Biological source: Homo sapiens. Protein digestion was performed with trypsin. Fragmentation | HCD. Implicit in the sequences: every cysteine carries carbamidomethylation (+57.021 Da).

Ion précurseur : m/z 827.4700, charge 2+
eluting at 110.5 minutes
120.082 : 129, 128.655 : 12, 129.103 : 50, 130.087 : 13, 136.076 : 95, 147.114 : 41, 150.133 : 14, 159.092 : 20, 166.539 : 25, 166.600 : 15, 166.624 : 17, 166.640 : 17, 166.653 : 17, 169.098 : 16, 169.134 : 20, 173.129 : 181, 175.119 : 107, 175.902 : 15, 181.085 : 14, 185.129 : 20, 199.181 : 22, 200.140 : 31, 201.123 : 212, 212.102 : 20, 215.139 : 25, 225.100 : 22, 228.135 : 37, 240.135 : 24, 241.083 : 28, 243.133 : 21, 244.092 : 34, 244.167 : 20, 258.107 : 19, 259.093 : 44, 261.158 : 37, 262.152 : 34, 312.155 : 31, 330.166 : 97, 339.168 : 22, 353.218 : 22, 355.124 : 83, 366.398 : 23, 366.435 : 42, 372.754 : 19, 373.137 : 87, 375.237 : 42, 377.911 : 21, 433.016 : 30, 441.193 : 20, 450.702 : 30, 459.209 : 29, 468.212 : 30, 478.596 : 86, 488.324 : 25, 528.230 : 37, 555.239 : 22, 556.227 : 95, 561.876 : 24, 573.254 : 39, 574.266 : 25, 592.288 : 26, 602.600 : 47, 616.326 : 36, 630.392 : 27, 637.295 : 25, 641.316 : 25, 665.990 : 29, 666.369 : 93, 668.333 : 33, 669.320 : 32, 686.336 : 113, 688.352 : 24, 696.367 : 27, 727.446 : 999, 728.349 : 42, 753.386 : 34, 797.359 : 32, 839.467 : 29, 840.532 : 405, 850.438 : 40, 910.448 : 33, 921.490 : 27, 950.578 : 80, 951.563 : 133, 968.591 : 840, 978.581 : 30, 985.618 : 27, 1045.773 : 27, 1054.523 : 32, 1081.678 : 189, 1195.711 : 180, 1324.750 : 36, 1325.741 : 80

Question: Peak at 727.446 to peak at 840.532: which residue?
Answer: gap=113.086; residue=leucine or isoleucine (L/I); residue mass=113.084

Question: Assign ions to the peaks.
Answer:
  169.098 int. PA
  173.129 a2+
  175.119 y1+
  185.129 int. AL
  200.140 int. NI-CO
  201.123 b2+
  215.139 int. LE-CO
  228.135 int. NI
  240.135 int. PAA
  241.083 int. EQ(deam)-H2O
  243.133 int. LE
  244.092 int. Q(deam)N
  259.093 int. EQ(deam)
  262.152 y2+
  312.155 b3-H2O+
  330.166 b3+
  353.218 int. LPAA
  355.124 int. EQ(deam)N-H2O
  373.137 int. EQ(deam)N
  375.237 y3+
  441.193 b4-H2O+
  459.209 b4+
  488.324 y4+
  555.239 b5-H2O+
  556.227 b5-NH3+
  573.254 b5+
  630.392 y6+
  668.333 b6-H2O+
  686.336 b6+
  727.446 y7+
  840.532 y8+
  910.448 b8-NH3+
  950.578 y9-H2O+
  951.563 y9-NH3+
  968.591 y9+
  1081.678 y10+
  1195.711 y11+
  1324.750 y12+

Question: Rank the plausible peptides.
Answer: SLEQ(deam)NIQLPAALLSR, 0.99

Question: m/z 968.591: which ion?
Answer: m/z 968.591, ion y9+, the last 9 residues (QLPAALLSR), charge 1+.